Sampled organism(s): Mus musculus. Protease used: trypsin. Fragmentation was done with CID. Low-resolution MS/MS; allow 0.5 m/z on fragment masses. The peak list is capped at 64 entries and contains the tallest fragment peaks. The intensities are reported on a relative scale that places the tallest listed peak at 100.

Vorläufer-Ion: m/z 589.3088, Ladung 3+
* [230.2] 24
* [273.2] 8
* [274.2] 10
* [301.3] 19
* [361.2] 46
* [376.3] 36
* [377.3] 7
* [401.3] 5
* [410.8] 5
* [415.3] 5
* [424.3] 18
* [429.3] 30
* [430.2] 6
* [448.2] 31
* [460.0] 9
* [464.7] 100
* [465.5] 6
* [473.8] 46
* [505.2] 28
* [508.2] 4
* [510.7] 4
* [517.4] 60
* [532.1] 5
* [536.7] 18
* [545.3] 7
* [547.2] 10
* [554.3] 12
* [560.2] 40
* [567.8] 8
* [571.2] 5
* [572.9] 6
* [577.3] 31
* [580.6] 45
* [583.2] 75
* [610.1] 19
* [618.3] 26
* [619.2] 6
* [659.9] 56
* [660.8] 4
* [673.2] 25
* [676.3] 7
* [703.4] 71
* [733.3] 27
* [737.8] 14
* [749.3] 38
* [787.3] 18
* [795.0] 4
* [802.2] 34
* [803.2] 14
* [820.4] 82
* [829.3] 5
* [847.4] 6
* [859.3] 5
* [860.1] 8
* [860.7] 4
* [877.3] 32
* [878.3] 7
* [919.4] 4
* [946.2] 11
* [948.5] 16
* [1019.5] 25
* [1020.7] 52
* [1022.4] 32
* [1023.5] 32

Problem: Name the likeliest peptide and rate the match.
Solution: (tmt)-ETASQTVSGEVSSVR - confident, 99%

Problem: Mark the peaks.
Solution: {"y2": 274.2, "y3": 361.2, "y8 2+": 410.8, "b6 2+": 424.3, "y4": 448.2, "y9 2+ or b2": 460.0, "b7-H2O 2+": 464.7, "b7 2+": 473.8, "b8-H2O 2+": 508.2, "y10 2+": 510.7, "b8 2+": 517.4, "b9-H2O 2+": 536.7, "y5": 547.2, "precursor-H2O 3+": 583.2, "b10 2+ or y12-NH3 2+": 610.1, "b4 or y12 2+": 618.3, "b11 2+": 659.9, "y6": 676.3, "b12 2+": 703.4, "y7": 733.3, "b13-H2O 2+": 737.8, "b14-H2O 2+": 787.3, "y8": 820.4, "b6": 847.4, "y9": 919.4}